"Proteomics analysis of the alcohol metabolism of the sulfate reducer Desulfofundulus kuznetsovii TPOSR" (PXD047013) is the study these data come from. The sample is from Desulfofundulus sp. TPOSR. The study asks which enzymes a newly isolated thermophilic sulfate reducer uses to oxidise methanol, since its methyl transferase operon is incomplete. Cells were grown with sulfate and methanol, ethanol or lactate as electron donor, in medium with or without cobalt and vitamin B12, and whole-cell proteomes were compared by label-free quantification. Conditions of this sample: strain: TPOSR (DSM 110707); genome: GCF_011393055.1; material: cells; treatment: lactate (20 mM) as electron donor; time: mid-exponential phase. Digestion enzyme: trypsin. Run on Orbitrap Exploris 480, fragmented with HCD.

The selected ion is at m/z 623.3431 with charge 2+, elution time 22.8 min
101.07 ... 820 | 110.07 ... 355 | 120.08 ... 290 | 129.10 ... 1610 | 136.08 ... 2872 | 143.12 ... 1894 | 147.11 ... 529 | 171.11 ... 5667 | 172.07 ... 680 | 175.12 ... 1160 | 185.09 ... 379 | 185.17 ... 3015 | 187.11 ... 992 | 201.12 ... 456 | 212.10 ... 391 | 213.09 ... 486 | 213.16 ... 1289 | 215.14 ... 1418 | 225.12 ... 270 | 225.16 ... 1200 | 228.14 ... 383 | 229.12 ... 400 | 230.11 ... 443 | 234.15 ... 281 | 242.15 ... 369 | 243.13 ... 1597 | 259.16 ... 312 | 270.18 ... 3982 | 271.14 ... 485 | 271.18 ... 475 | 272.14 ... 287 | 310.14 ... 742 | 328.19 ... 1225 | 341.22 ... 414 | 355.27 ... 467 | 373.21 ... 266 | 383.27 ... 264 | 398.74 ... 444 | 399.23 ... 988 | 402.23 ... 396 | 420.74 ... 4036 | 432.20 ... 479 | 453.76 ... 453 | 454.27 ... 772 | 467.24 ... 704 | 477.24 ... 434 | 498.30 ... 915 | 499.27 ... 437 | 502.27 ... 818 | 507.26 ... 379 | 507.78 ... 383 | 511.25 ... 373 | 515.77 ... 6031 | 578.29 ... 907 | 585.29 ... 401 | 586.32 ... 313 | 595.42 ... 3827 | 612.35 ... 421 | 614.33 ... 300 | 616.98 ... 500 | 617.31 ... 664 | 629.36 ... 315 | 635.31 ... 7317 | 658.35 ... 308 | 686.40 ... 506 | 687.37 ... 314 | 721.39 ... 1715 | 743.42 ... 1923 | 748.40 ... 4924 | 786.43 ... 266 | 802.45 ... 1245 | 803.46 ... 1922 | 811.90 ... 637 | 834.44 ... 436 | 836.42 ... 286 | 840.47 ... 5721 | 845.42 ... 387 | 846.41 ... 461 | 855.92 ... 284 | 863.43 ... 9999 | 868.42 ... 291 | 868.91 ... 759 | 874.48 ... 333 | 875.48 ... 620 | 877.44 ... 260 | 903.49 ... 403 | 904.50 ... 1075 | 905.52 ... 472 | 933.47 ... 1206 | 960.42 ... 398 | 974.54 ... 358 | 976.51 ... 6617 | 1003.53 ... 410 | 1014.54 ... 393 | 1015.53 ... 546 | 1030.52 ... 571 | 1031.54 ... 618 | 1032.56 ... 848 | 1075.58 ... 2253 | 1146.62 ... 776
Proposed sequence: VAVIDIGTNSTR
Match probability: 0.90
Modifications: none | Chemical formula: C52H92N16O19 | Calculated monoisotopic mass: 1244.6725 Da | Precursor error: -0.7 ppm | Intensity explained: 46% | Cleavages seen: 9 of 11 | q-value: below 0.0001
Ion assignments: a2 = 143.12 | b2 = 171.11 | y1 = 175.12 | VI-28 internal = 185.17 | ID-28 internal = 201.12 | VI internal = 213.16 | ID internal = 229.12 | b3 = 270.18 | VID internal = 328.19 | a4 = 355.27 | b4 = 383.27 | AVID internal = 399.23 | y4 = 477.24 | b5 = 498.30 | y5 = 578.29 | y6-18 = 617.31 | y6 = 635.31 | y7 = 748.40 | y8-18 = 845.42 | y8-17 = 846.41 | y8 = 863.43 | y9 = 976.51 | y10 = 1075.58 | y11 = 1146.62